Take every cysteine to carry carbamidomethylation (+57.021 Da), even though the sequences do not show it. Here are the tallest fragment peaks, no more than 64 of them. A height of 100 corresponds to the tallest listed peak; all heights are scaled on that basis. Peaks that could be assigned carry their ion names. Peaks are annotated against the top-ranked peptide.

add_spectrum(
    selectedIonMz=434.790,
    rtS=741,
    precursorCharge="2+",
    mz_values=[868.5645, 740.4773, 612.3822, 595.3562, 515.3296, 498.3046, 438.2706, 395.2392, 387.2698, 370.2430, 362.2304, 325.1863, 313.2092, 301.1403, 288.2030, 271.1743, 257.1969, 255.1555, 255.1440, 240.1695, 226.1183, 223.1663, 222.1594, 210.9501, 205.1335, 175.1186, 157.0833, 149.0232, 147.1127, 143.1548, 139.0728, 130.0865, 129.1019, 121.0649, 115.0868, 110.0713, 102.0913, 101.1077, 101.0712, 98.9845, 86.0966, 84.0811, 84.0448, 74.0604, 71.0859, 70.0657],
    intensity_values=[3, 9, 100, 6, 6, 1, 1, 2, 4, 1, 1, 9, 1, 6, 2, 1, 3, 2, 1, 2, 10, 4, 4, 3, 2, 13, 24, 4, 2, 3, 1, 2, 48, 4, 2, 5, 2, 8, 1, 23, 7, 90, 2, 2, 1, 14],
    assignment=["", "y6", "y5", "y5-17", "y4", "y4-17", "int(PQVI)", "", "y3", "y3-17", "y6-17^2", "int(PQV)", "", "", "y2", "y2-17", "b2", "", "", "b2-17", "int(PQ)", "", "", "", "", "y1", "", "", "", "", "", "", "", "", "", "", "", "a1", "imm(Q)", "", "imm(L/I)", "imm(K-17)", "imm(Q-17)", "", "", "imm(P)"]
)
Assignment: KKPQVIR
ID confidence: firm
Competing matches: none
Formula: C39H73N13O9; Calculated monoisotopic mass: 867.5654 Da; Intensity explained: 66%; Cleavages seen: 6 of 6; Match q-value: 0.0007; Organism: Schistosoma mansoni; Stretches of unproven order: none

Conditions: The sample analysed here came from Schistosoma mansoni. Recorded for this sample: material: male head; time: adult, 45 days after mouse infection; sex: male. Enzyme used for proteolysis: trypsin.